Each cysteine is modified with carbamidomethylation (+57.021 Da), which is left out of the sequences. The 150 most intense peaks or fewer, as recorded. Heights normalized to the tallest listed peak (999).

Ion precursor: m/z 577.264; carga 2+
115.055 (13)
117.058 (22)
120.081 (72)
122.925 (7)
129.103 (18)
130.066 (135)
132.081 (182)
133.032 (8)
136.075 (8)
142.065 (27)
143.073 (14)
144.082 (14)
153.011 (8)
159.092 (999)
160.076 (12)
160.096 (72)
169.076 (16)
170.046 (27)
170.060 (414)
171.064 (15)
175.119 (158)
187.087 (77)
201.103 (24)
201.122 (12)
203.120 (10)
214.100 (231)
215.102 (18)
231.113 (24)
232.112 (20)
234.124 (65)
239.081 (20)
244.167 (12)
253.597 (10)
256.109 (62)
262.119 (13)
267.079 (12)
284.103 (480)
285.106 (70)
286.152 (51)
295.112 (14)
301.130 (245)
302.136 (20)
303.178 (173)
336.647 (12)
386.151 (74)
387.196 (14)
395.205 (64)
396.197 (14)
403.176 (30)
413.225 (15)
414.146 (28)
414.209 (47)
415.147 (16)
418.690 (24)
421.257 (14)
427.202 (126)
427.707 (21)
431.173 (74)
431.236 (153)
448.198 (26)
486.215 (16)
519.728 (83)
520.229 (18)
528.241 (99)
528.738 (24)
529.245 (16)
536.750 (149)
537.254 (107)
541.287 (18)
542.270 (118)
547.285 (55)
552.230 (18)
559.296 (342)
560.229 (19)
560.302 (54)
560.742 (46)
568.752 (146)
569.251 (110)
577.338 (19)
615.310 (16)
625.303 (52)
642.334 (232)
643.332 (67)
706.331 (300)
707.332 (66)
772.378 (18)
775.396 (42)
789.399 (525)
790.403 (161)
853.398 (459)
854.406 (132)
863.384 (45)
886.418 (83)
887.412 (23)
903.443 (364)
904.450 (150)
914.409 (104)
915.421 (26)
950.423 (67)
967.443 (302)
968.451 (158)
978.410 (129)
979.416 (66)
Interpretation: WNFM(+15.99)QQQR
Est. probability: 0.99
Molecular formula: C50H72N16O14S
Share of listed intensity explained: 70%
Species: Homo sapiens
Observed mass: 1152.513 Da
Stretches of unproven order: none
Peak assignments: y(1) = 175.119, y(2) = 303.178, y(3) = 431.236, y(4) = 559.296, y(5) = 706.331, y(6) = 853.398, y(6)²⁺ = 427.202, y(7) = 967.443, b(2) = 301.130, b(3) = 448.198, y(2)-NH3 = 286.152, y(3)-H2O = 413.225, y(3)-NH3 = 414.209, y(4)-H2O = 541.287, y(4)-NH3 = 542.270, y(5)-CH4SO = 642.334, y(6)-CH4SO = 789.399, y(6)-CH4SO²⁺ = 395.205, y(6)-NH3²⁺ = 418.690, y(7)-CH4SO = 903.443, y(7)-NH3 = 950.423, b(2)-NH3 = 284.103, b(3)-NH3 = 431.173, precursor-NH3²⁺ = 568.752, internal NF-CO = 234.124, internal NF = 262.119, internal FM(+15.99) = 295.112, imm F = 120.081, imm W = 159.092, imm W M+1 = 160.096, b(2)-NH3 M+1 = 285.106, b(2) M+1 = 302.136, y(6)²⁺ M+1 = 427.707, y(4) M+1 = 560.302, precursor-NH3²⁺ M+1 = 569.251, y(5)-CH4SO M+1 = 643.332, y(5) M+1 = 707.332, y(6)-CH4SO M+1 = 790.403, y(6) M+1 = 854.406, y(7)-CH4SO M+1 = 904.450, y(7) M+1 = 968.451

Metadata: Sample: Homo sapiens. Protein digestion was performed with trypsin. Dissociation method: HCD.